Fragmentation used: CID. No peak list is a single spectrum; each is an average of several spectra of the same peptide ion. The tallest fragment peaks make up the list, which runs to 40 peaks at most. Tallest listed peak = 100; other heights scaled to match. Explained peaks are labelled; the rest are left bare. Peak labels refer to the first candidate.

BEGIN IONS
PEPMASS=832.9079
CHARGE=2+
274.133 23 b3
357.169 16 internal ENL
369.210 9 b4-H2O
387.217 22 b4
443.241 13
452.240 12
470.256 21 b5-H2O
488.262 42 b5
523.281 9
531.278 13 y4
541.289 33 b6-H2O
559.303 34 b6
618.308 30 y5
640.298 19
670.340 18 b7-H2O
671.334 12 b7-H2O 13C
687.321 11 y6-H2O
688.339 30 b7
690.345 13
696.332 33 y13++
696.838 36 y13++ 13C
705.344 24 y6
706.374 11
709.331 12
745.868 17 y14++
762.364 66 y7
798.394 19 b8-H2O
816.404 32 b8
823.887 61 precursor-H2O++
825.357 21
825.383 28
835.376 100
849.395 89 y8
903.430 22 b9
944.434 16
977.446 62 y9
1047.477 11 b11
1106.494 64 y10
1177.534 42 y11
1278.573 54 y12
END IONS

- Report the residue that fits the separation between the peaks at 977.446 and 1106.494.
  Observed 129.048, residue mass 129.043, matched to glutamate (E).

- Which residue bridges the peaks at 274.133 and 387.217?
  gap=113.084; residue=leucine or isoleucine (L/I); residue mass=113.084

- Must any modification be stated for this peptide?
  The answer is no.

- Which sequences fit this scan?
  SSVLTAEQSGSSENLR
Conf.: confident, 99%

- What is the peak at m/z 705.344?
  For m/z 705.344, the assignment is y6: the last 6 residues (SSENLR), charge 1+.